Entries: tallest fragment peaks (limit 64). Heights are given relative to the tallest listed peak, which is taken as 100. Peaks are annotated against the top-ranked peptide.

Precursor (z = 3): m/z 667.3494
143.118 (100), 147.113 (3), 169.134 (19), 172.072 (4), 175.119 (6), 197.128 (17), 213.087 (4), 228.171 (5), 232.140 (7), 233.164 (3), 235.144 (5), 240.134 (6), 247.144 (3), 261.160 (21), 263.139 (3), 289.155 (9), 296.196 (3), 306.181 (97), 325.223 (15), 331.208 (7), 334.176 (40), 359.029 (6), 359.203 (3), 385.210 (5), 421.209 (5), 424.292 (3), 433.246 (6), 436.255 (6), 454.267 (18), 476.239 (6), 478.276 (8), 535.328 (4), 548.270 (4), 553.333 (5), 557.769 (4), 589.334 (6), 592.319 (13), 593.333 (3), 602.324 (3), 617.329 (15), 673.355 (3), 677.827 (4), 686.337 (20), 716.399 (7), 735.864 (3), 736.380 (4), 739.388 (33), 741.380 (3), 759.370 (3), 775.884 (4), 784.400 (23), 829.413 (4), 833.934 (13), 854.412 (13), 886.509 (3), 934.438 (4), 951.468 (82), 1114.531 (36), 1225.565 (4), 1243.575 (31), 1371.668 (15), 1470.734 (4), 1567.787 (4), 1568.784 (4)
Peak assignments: 175.119 y1+, 232.140 y2+, 331.208 y3+, 478.276 y4+, 592.319 y5+, 739.388 y6+, 854.412 y7+, 951.468 y8+, 476.239 y8++, 1114.531 y9+, 557.769 y9++, 1243.575 y10+, 1371.668 y11+, 686.337 y11++, 1470.734 y12+, 735.864 y12++, 1567.787 y13+, 784.400 y13++, 833.934 y14++, 334.176 b2+, 433.246 b3+, 886.509 b7+, 934.438 y8-NH3+, 1225.565 y10-H2O+, 677.827 y11-NH3++, 775.884 y13-NH3++, 143.118 a1+, 306.181 a2+, 169.134 VP-CO internal, 197.128 VP internal, 213.087 PD internal, 228.171 VK internal, 235.144 YV-CO internal, 247.144 FV internal, 263.139 YV internal, 296.196 VPV internal, 325.223 PVK internal, 421.209 KEY internal, 424.292 VPVK internal, 454.267 PVKE internal, 617.329 PVKEY internal, 1568.784 y13+ iso1
Top hit: (cam)-LYVPVKEYPDFNFVGR
Posterior probability: 70%
Measured neutral mass: 1999.026 Da

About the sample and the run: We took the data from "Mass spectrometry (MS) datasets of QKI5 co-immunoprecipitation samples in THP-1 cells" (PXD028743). The sample material stems from Homo sapiens. Conditions of this sample: strain: THP-1; material: nuclear lysate; treatment: anti-QKI5 immunoprecipitation. Peptides were produced with trypsin as the protease. Note that the data were acquired on Q Exactive with HCD fragmentation.